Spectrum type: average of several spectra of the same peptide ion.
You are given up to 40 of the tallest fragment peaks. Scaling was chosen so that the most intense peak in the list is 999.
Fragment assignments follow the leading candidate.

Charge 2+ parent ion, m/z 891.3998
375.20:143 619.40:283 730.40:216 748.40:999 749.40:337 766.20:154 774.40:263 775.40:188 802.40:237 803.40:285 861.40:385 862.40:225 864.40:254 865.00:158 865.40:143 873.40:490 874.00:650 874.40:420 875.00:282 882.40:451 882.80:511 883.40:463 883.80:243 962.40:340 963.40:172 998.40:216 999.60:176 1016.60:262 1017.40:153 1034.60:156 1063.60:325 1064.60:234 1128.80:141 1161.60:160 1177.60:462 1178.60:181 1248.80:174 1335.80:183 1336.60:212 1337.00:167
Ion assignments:
748.40	y(6)
882.80	precursor-H2O++
1177.60	y(10)
861.40	y(7)
962.40	y(8)
749.40	y(6) M+1
1063.60	y(9)
803.40	b(8)-NH3
619.40	y(5)
1016.60	b(10)-H2O
802.40	b(8)-H2O
1064.60	y(9) M+1
862.40	y(7) M+1
730.40	y(6)-H2O
1335.80	y(12)
1178.60	y(10) M+1
1248.80	y(11)
963.40	y(8) M+1
1034.60	b(10)
1017.40	b(10)-H2O M+1
375.20	y(3)
Peptide call: ESTESANTTIEDEDLK
Certainty: 0.99
Elemental formula: C71H116N18O35 | Calculated monoisotopic mass: 1780.7850 Da | Matched intensity: 54% | Bond coverage: 9 of 15 | Protein's organism: Danio rerio

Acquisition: Source species: Danio rerio. Fragmentation: CID. Low-resolution MS/MS; allow 0.5 m/z on fragment masses.